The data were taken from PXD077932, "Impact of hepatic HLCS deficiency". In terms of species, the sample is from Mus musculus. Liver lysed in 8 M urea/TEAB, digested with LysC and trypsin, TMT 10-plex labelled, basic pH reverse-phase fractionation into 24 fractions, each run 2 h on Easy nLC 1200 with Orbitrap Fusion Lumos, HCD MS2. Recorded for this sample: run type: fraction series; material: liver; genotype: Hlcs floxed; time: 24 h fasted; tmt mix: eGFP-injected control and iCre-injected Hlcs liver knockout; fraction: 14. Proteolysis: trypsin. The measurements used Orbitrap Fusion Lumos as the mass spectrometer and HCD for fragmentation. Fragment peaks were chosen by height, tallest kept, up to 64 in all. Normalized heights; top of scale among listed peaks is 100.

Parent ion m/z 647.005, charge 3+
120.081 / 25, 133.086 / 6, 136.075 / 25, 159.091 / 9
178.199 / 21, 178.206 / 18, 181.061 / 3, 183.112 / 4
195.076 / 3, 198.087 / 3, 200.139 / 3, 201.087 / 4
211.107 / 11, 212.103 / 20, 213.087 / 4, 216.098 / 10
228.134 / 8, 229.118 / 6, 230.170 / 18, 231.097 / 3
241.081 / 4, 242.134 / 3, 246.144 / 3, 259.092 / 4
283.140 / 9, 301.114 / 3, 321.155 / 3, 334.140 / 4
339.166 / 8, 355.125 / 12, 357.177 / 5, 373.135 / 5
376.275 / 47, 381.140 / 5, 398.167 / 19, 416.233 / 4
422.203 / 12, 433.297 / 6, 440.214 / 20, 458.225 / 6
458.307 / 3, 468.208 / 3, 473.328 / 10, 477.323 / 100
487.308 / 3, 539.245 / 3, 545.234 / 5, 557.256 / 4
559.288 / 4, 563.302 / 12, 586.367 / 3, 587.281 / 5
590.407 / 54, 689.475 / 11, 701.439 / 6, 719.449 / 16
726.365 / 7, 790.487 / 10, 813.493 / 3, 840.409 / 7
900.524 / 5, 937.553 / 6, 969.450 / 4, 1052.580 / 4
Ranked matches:
* EENLAEWYSQVITK[TMT6plex] | 0.99
Modified residues: a TMT 6/10/11-plex tag on K14
Theoretical neutral mass: 1937.9937 Da
Intensity explained: 51%
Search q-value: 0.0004
Observed mass: 1937.993 Da
Order not fixed by the main ion series: L4-A5, E6-Q10
What each peak is:
mz,ion
136.075,imm Y
159.091,imm W
198.087,int SQ-H2O
200.139,int NL-CO
201.087,int AE
216.098,int SQ
228.134,int NL
230.170,cleaved tag
231.097,a2
241.081,b2-H2O
259.092,b2
339.166,int ENL-H2O
355.125,b3-H2O
357.177,int ENL
373.135,b3
376.275,y1
468.208,b4-H2O
477.323,y2
539.245,b5-H2O
557.256,b5
590.407,y3
689.475,y4